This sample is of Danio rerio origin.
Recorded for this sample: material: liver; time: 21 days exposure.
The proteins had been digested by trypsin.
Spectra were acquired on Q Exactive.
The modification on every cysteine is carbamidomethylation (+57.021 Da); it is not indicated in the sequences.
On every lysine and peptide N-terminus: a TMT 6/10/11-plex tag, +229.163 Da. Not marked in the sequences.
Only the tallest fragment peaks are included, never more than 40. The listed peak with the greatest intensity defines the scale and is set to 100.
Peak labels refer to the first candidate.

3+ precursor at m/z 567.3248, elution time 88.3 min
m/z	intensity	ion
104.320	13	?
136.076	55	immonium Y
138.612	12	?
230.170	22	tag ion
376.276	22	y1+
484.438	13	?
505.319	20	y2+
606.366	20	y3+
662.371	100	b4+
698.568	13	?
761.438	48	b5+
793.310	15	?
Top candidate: GLFDVVYATEK
Probability correct: 99%
Modified residues: only the fixed ones
Molecular formula: C74[13C]8H128N14[15N]2O22
Calculated mass: 1698.9598 Da
Matched intensity: 81%
Bonds covered: 5 of 10
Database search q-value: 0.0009
Protein match: Enoyl-CoA delta isomerase 2 (eci2, A0A8M1N0S4)
Residues: 253-263
Residues whose order the peaks leave open: G1-D4, V6-A8